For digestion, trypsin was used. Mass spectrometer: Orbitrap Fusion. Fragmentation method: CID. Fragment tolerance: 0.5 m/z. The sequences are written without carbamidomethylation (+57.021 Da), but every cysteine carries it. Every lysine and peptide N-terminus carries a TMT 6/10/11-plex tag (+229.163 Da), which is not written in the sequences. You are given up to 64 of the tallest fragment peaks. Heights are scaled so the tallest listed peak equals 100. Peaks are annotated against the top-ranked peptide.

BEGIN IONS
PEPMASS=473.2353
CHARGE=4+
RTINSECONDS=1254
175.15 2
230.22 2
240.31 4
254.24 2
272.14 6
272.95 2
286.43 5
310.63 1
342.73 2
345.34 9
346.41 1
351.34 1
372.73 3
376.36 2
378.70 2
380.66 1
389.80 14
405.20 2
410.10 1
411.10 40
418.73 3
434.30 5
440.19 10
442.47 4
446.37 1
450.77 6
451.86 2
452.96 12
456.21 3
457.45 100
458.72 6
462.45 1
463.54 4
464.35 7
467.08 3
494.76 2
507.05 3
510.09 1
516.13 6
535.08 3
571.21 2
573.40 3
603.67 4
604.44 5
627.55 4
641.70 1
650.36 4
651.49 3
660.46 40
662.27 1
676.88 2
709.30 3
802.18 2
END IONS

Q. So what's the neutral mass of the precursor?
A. 1888.912 Da. Working: subtract the proton mass 1.00728 from the m/z, then multiply by 4.

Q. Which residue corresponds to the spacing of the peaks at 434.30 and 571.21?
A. The distance between the peaks is 136.91, which fits the residue mass of histidine (H), 137.06.

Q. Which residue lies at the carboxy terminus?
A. Arginine, symbol R.

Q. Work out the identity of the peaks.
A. y1 = 175.15, y3 = 345.34, y5 = 573.40, y6 = 660.46, b2 = 434.30, b3 = 571.21, b8³⁺ = 411.10, b9³⁺ = 440.19, b12²⁺ = 802.18, y4-NH3 = 457.45

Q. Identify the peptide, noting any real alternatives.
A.
#1 M(ox)GHLCRDDSVEGLR, near certain

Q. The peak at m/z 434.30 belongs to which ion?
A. The peak at m/z 434.30 is the ion b2, which here means the first 2 residues (MG), charge 1+.

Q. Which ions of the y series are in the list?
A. y1, y3, y5 and y6.